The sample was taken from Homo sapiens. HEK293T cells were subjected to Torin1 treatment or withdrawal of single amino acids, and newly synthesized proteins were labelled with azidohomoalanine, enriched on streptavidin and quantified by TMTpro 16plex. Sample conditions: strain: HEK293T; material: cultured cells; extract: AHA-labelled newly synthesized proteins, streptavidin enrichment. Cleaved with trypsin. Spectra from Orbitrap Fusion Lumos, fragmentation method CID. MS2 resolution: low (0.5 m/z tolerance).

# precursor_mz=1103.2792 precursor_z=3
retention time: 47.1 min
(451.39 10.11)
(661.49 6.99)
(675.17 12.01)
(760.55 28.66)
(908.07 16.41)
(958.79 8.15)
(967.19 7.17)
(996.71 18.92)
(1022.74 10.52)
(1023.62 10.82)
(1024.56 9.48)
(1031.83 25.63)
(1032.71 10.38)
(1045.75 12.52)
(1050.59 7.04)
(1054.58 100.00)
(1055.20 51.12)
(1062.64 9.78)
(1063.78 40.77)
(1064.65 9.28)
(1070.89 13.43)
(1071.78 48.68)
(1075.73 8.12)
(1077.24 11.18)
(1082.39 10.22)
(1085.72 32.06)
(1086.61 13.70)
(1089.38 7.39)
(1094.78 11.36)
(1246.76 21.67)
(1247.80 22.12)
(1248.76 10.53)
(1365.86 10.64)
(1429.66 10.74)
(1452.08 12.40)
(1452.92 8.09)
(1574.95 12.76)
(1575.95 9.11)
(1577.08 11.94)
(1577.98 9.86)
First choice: (tmtpro)-TPPTANHPVEPVTSVTQPSELLQQK(tmtpro) isolated at M+1 (confidence 0.40); else (tmtpro)-DHIK(tmtpro)DSFHSLRDSVPSLQGEK(tmtpro) (confidence 0.15); else (tmtpro)-TPPTAN(deam)HPVEPVTSVTQPSELLQQK(tmtpro) (confidence 0.10); else (tmtpro)-TPPTANHPVEPVTSVTQ(deam)PSELLQQK(tmtpro) (confidence 0.05); else none of these (confidence 0.30)
Peak labels for the first candidate:
- y1, 451.39
- b10++, 675.17
- b16++, 967.19
- b7, 1023.62
- y6-NH3, 1045.75
- y6, 1062.64
- b18-H2O++, 1070.89
- y8, 1246.76
- y11, 1574.95
- y11 13C, 1575.95